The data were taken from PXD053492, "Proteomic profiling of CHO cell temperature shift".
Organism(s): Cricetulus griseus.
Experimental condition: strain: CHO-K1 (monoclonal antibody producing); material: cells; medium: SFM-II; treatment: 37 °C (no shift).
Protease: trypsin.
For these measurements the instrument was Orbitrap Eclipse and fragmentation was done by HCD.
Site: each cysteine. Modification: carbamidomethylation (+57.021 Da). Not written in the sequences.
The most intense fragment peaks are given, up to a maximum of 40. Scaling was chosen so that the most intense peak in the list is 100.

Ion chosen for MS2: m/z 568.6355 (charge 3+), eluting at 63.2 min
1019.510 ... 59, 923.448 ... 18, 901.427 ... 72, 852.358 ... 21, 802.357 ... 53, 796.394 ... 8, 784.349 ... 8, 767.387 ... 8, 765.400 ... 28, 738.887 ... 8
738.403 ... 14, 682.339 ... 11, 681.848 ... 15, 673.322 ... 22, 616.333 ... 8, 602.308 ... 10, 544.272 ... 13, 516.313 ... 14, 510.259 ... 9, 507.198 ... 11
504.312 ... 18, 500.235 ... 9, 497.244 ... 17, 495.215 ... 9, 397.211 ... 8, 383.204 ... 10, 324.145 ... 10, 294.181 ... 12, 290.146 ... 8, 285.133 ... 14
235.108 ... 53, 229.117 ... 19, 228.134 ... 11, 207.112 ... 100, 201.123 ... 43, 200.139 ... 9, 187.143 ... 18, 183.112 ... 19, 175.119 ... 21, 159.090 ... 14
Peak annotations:
y1	175.12
a2	201.12
b2	229.12
b7-NH3++	383.20
y8++	510.26
y4	516.31
y11++	681.85
y12++	738.40
b13++	765.40
y8	1019.51
Likeliest peptide: EVLNTKPDYQEIVR
Estimated confidence: fairly confident
Close rivals: none found
Cleavages seen: 5 of 13; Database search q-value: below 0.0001; Measured neutral mass: 1702.885 Da; Order not fixed by the main ion series: E1-V2, N4-K6, P7-Q10, E11-V13